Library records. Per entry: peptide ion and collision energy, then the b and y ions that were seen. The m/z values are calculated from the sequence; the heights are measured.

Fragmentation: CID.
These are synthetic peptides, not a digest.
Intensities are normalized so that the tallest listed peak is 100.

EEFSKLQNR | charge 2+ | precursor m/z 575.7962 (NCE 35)
175.119 2 y1
259.092 11 b2
289.162 11 y2
329.703 6 y5^2+
373.219 14 y6^2+
406.161 3 b3
417.220 42 y3
446.754 100 y7^2+
493.193 4 b4
511.275 33 y8^2+
530.305 81 y4
621.288 3 b5
658.399 26 y5
734.372 8 b6
745.432 45 y6
862.430 4 b7
892.500 21 y7
976.473 3 b8

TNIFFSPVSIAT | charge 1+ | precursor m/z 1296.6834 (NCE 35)
587.340 26 y6
623.319 3 b5
674.372 14 y7
710.351 7 b6
821.440 4 y8
906.472 19 b8
968.509 7 y9
993.504 16 b9
1081.593 5 y10
1106.588 100 b10
1177.625 88 b11
1195.636 4 y11

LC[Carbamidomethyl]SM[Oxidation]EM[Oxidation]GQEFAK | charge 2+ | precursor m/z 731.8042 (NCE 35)
218.150 5 y2
274.122 23 b2
361.154 3 b3
365.218 17 y3
494.261 21 y4
508.189 7 b4
551.731 1 y9^2+
595.247 36 y10^2+
622.320 4 y5
637.232 10 b5
675.262 36 y11^2+
679.341 35 y6
784.267 10 b6
826.376 28 y7
841.289 3 b7
955.419 25 y8
969.347 10 b8
1098.390 14 b9
1102.454 16 y9
1189.486 100 y10
1245.458 13 b10
1316.496 17 b11

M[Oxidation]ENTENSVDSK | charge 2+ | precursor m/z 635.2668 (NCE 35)
234.145 41 y2
277.085 28 b2
349.172 66 y3
391.128 21 b3
448.240 24 y4
492.176 21 b4
535.272 41 y5
621.218 24 b5
649.315 55 y6
735.261 10 b6
778.358 48 y7
822.293 10 b7
879.405 66 y8
921.362 14 b8
993.448 100 y9
1036.389 45 b9
1122.491 10 y10
1123.421 10 b10